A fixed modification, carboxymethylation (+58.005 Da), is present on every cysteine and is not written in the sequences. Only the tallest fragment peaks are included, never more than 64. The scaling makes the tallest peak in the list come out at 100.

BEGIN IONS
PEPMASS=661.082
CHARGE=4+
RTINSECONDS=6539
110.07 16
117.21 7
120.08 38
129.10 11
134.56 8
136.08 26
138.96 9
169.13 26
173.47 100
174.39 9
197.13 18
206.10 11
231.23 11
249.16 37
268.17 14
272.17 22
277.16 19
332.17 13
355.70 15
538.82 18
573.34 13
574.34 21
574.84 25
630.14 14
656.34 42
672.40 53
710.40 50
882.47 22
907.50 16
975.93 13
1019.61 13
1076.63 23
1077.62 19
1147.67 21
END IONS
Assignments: 110.07 [immonium H], 120.08 [immonium F], 136.08 [immonium Y], 169.13 [internal-PV-CO], 197.13 [internal-PV], 249.16 [a2], 268.17 [internal-PVA], 272.17 [y2], 277.16 [b2], 355.70 [y6++], 538.82 [y10++], 573.34 [y5], 574.34 [y11++], 574.84 [y11++ isotope], 672.40 [y13++], 710.40 [y6], 1019.61 [y9], 1076.63 [y10], 1147.67 [y11]
Rank 1: IYAEDPSNNFM(+15.99)PVAGPLVHLSTPR, 0.90
PTMs: oxidation on M11; Theoretical neutral mass: 2640.3006 Da; Cleavages seen: 8 of 23; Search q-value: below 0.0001; Protein match: Methylcrotonoyl-CoA carboxylase subunit alpha, mitochondrial (MCCC1, Q96RQ3); Position in protein: 386-409; Protein's organism: Homo sapiens; Residues the ladder does not order: I1-Y2, A3-M11, P12-V13, P16-V18, L20-T22, P23-R24

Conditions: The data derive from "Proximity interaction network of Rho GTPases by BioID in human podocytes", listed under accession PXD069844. The sample is from Homo sapiens. Experimental condition: material: immortalized podocytes, streptavidin pulldown. Digestion protease: trypsin. The instrument was Orbitrap Fusion.